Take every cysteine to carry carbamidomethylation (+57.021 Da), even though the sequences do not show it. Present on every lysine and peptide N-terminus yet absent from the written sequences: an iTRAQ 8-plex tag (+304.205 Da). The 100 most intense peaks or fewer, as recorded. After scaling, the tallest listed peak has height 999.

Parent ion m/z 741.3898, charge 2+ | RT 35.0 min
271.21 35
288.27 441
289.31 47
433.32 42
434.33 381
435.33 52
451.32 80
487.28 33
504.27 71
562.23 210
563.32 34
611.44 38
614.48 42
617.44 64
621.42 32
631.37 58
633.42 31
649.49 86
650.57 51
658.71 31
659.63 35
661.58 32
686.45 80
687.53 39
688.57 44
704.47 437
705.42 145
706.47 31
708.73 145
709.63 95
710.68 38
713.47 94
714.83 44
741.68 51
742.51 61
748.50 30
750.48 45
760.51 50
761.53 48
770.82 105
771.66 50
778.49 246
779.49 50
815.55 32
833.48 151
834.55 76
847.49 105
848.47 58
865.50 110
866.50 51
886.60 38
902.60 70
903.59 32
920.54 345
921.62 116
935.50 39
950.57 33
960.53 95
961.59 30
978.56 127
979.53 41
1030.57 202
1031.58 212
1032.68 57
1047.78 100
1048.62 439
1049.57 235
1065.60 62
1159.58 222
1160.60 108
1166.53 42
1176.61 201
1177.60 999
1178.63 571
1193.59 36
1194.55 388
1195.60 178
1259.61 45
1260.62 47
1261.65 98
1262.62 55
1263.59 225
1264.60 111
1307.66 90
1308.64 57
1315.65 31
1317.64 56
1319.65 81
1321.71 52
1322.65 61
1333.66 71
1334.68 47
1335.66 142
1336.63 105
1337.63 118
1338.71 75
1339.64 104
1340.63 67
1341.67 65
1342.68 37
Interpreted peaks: y2-NH3 = 271.21, y2 = 288.27, b1 = 434.33, b1 iso1 = 435.33, y4-NH3 = 487.28, y4 = 504.27, b2 = 562.23, b2 iso1 = 563.32, y5 = 617.44, a3 = 621.42, b3-H2O = 631.37, b3 = 649.49, y6-H2O = 686.45, y6-H2O iso1 = 687.53, y6 = 704.47, y6 iso1 = 705.42, a4 = 750.48, b4-H2O = 760.51, b4 = 778.49, b4 iso1 = 779.49, y7-H2O = 815.55, y7 = 833.48, y7 iso1 = 834.55, b5-H2O = 847.49, b5 = 865.50, b5 iso1 = 866.50, y8-H2O = 902.60, y8 = 920.54, y8 iso1 = 921.62, a6 = 950.57, b6-H2O = 960.53, b6 = 978.56, b6 iso1 = 979.53, y9-H2O = 1030.57, y9-NH3 = 1031.58, y9-NH3 iso1 = 1032.68, y9 = 1048.62, y9 iso1 = 1049.57, b7 = 1065.60, b8-H2O = 1176.61, b8-NH3 = 1177.60, b8-NH3 iso1 = 1178.63, b8 = 1194.55, b8 iso1 = 1195.60, b9 = 1307.66, b9 iso1 = 1308.64
Best candidate: EQSESLSELR
Assignment confidence: 99%
Modified residues: only the fixed ones; Molecular formula: C54[13C]7H104N17[15N]O24; Calculated mass: 1480.7676 Da; Precursor error: -1.7 ppm; Share of listed intensity explained: 68%; From protein: MTCL family member 3 (Mtcl3, A0ABK0L8H3); Measured neutral mass: 1480.765 Da; Residues whose order the peaks leave open: none

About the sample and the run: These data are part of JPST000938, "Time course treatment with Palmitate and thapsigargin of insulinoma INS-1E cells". Sampled organism(s): Rattus rattus. Proteolytic enzyme: trypsin. The fragmentation method was CID, and the measurements were made on LTQ Orbitrap Velos. The fragment scans are low resolution (about ±0.5 m/z).